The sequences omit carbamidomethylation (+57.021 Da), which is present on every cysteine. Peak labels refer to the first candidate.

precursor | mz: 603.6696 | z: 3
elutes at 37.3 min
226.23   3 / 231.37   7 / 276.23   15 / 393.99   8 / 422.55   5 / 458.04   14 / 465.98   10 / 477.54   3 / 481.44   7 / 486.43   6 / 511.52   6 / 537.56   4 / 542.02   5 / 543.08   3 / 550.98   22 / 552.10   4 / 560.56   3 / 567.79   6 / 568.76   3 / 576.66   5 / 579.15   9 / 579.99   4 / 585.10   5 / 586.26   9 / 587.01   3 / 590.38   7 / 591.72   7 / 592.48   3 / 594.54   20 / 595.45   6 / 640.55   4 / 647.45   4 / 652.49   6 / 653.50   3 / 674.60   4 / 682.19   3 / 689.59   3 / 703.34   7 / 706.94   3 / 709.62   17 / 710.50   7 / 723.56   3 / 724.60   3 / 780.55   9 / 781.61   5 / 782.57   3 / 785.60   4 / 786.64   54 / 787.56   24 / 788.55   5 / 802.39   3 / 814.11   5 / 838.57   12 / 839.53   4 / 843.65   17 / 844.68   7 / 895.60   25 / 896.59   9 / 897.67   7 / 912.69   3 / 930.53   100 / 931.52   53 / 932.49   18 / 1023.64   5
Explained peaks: 276.23 (y2 +EK); 786.64 (y6); 843.65 (y7 +G); 486.43 (y9++ +AG); 550.98 (y10++ +E); 586.26 (y11++ +A); 709.62 (b7); 838.57 (b8 +E); 1023.64 (b11 +AGG); 710.50 (b7 isotope); 787.56 (y6 isotope); 839.53 (b8 isotope); 844.68 (y7 isotope)
Plausible peptides: {"KGRKPAAEAGGAWRPEK": 0.85}
Mass error: +3.5 ppm | Explained intensity: 30% | Backbone bonds with an ion: 6 of 16 | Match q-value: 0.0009 | Protein match: Adenomatous polyposis coli protein 2 (Apc2, Q9Z1K7) | Position in protein: 1708-1724 | Precursor neutral mass: 1807.987 Da

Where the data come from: Taxonomy: Mus musculus. Sample conditions: run type: fraction series; material: brain; extract: whole proteome, in-gel tryptic digest; fraction: 1. Enzyme: trypsin. These are CID spectra acquired on LTQ Orbitrap. Fragment m/z values are accurate only to about 0.5.